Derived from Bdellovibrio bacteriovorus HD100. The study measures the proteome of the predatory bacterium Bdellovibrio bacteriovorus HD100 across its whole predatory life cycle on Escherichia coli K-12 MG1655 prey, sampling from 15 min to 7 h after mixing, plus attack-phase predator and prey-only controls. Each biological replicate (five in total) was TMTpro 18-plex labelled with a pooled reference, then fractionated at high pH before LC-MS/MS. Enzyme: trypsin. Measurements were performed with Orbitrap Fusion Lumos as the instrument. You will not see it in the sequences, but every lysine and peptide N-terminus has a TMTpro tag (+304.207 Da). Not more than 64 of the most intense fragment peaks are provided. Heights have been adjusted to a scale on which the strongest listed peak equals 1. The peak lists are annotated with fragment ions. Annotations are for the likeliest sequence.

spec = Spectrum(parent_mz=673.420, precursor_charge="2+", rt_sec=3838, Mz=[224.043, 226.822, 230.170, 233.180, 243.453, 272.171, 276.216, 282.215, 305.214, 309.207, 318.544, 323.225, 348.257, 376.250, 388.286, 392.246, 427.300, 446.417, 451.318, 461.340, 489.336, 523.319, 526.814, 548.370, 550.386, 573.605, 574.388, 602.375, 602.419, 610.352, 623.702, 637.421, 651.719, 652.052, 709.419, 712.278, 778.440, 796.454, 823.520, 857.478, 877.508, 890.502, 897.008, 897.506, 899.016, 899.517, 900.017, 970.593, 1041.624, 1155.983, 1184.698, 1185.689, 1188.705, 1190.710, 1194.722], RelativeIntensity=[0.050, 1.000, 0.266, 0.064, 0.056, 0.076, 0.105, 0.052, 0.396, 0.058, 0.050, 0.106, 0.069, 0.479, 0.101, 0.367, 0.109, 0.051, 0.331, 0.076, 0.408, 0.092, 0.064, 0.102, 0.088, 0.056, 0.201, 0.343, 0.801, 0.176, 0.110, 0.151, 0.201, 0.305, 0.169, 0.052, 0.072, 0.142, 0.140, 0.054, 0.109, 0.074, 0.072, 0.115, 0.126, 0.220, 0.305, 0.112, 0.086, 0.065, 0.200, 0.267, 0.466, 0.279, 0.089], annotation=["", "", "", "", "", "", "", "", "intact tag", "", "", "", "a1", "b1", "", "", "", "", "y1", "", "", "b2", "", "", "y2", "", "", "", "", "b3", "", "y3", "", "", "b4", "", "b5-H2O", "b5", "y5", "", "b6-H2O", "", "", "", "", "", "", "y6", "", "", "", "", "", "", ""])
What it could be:
  AFSVSVK | very high, 99%
Theoretical neutral mass: 1344.8262 Da; Explained intensity: 25%; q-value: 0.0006; From protein: GTPase Era (era, Q6MLR4); Location: 146-152; Taxon: Bdellovibrio bacteriovorus; Measured neutral mass: 1344.825 Da; Residues the ladder does not order: none